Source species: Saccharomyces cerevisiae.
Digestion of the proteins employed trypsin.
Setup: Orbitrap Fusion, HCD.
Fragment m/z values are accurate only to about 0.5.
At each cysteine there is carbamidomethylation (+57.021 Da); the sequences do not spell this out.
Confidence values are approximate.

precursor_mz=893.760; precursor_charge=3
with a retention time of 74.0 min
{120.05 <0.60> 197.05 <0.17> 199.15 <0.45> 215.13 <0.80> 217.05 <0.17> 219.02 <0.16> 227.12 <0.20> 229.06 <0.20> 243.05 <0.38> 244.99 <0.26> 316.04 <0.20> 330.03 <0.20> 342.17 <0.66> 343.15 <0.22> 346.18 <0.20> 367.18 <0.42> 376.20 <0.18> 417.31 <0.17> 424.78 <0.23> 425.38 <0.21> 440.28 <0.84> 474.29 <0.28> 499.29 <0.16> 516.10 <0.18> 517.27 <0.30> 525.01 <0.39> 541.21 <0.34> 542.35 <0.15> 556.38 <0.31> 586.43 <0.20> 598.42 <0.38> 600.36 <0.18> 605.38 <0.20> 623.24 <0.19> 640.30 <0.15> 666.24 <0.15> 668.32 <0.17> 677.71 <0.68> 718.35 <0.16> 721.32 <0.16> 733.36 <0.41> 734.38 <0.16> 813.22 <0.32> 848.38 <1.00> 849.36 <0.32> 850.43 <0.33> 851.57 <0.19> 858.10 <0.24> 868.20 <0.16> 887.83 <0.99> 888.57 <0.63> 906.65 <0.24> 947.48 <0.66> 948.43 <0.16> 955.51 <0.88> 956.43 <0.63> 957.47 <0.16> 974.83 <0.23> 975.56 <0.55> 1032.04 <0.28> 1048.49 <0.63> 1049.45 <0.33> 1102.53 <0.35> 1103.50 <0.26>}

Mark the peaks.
{"y4": 517.27, "y6": 733.36, "y6²⁺": 367.18, "y7": 848.38, "y7²⁺": 424.78, "y8": 947.48, "y8²⁺": 474.29, "y9": 1048.49, "y10²⁺": 598.42, "y12²⁺": 721.32, "y15²⁺": 906.65, "y16²⁺": 974.83, "y20³⁺": 813.22, "b2": 243.05, "b7": 868.20, "b11²⁺": 677.71, "y4-H2O": 499.29, "b11-H2O²⁺": 668.32, "a2": 215.13, "a3": 346.18, "p-H2O³⁺": 887.83, "immonium F": 120.05, "y6 isotope": 734.38, "y7 isotope": 849.36, "y8 isotope": 948.43, "y9 isotope": 1049.45}

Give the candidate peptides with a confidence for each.
ELMDEIHQLEDMFTVDSETLRK
Reliability: very high, 99%

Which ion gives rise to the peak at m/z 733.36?
m/z 733.36 is due to y6, that is, the last 6 residues (SETLRK), charge 1+.

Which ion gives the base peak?
m/z 848.38: y7, the last 7 residues (DSETLRK), charge 1+.